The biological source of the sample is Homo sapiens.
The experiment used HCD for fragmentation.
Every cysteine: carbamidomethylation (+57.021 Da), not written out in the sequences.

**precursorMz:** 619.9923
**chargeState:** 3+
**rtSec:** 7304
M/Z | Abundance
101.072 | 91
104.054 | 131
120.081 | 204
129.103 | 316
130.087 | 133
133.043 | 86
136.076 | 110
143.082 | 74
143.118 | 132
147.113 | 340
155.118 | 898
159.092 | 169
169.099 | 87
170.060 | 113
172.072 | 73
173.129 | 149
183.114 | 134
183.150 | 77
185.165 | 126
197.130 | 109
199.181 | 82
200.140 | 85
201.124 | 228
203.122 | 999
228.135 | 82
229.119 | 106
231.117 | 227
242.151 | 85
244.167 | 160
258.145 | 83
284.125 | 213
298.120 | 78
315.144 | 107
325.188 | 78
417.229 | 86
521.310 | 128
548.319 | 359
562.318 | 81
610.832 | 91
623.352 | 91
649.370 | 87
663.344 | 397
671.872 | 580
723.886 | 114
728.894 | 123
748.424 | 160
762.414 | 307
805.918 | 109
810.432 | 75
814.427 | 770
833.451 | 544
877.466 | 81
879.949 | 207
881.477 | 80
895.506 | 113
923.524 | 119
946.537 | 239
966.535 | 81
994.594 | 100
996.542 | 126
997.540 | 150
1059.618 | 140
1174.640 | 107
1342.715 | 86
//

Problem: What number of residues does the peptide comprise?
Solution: The peptide is 18 residues long.

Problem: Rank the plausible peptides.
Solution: VMGNNPADLLAVDSRTGK
Posterior probability: 99%
Other possibilities: none found

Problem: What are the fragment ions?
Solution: 203.122 is a2+ | 814.427 is y16++ | 671.872 is y13++ | 833.451 is y8+ | 663.344 is y6+ | 548.319 is y5+ | 147.113 is y1+ | 129.103 is y1-H2O+ | 762.414 is y7+ | 946.537 is y9+ | 201.124 is int. DL-CO | 231.117 is b2+ | 284.125 is int. PAD | 879.949 is y17++ | 1059.618 is y10+ | 130.087 is y1-NH3+ | 104.054 is M immonium | 521.310 is y10-H2O++ | 728.894 is y14++ | 805.918 is y16-NH3++ | 1174.640 is y11+ | 229.119 is int. DL | 623.352 is y12++ | 169.099 is int. PA | 417.229 is y8++ | 172.072 is int. GN

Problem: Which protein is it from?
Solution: Desmoglein-1 (DSG1, Q02413), residues 424 to 441.

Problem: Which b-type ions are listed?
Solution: b2.